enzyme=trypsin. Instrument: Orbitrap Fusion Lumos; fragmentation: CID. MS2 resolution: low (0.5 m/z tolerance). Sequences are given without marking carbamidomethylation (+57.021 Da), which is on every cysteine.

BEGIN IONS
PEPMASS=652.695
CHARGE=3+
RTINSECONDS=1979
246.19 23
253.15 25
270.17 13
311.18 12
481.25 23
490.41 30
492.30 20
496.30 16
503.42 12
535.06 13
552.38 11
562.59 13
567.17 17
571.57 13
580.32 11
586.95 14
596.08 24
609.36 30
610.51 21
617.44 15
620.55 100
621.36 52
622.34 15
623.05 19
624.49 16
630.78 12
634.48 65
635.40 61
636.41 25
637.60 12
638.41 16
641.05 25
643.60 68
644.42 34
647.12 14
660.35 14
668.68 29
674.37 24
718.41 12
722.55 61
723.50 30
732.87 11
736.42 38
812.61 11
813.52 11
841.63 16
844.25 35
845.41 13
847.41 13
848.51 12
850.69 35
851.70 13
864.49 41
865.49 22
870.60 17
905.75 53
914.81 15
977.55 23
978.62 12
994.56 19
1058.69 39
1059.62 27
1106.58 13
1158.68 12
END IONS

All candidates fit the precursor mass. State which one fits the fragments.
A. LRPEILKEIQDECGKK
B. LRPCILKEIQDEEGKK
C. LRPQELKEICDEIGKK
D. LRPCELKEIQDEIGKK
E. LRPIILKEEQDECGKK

It is A, LRPEILKEIQDECGKK. How many b and y ions match? 23 for A, 6 for B, 10 for C, 7 for D and 14 for E.

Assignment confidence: 0.99
Interpreted peaks: b8(2+) at 490.41 | y4 at 492.30 | b4 at 496.30 | y5 at 621.36 | y5 iso1 at 622.34 | b11(2+) at 668.68 | y11(2+) at 674.37 | y6-18 at 718.41 | b6 at 722.55 | b6 iso1 at 723.50 | y6 at 736.42 | b14(2+) at 841.63 | y14(2+) at 844.25 | y7-17 at 847.41 | b7 at 850.69 | b7 iso1 at 851.70 | y7 at 864.49 | y7 iso1 at 865.49 | b15(2+) at 905.75 | y8 at 977.55 | y8 iso1 at 978.62 | y9 at 1106.58